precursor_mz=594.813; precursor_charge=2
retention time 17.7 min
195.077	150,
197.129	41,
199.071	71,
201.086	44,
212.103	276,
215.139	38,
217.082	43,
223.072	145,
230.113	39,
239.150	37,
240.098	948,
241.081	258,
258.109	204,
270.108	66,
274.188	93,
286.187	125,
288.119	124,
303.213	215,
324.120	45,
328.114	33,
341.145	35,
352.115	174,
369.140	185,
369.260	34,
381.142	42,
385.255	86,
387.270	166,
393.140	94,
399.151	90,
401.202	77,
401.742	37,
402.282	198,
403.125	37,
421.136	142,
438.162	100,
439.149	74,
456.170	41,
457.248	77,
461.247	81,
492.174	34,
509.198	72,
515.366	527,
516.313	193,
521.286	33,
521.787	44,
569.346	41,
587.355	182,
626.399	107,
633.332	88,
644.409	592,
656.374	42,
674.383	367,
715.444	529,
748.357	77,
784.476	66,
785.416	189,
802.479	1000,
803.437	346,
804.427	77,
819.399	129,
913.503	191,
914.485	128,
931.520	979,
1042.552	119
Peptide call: EQESAELVRK, probability 99%
Formula: C49H85N15O19
Theoretical neutral mass: 1187.6146 Da
Share of listed intensity explained: 64%
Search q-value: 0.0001
Protein: Dynein heavy chain (LMXM_26_1020, E9AY81)
Position in protein: 2655-2664
Organism: Leishmania mexicana
Precursor neutral mass: 1187.611 Da
Stretches of unproven order: E1-Q2, R9-K10
Ions assigned: y2 = 303.213, y3 = 402.282, y4 = 515.366, y5 = 644.409, y6 = 715.444, y7 = 802.479, y7++ = 401.742, y8 = 931.520, b2 = 258.109, y2-NH3 = 286.187, y3-NH3 = 385.255, y5-H2O = 626.399, y8-H2O = 913.503, y8-NH3 = 914.485, y9-NH3 = 1042.552, y9-H2O++ = 521.286, b2-H2O = 240.098, b2-NH3 = 241.081, b3-H2O = 369.140, b4-H2O = 456.170, a2 = 230.113, internal-ES-H2O = 199.071, internal-AE = 201.086, internal-ES = 217.082, internal-ESA-H2O = 270.108, internal-ESA = 288.119, internal-LVR = 369.260, internal-SAEL = 401.202
Probable co-eluting peptide: ELQADTASAQR, charge 2, m/z 595.29; its peaks: y4 = 461.247, y6 = 633.332, y7 = 748.357, y8 = 819.399

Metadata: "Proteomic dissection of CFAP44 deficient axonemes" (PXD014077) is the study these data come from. The biological source of the sample is Leishmania mexicana MHOM/GT/2001/U1103. Recorded for this sample: strain: MHOM/GT/2001/U1103 Cas9 T7; material: flagellar skeletons (axonemes) of promastigotes; genotype: parental (Cas9 T7); extract: detergent- and salt-insoluble flagellar skeleton fraction. Digestion protease: trypsin. Fragmentation was carried out by HCD, with Q Exactive as the instrument.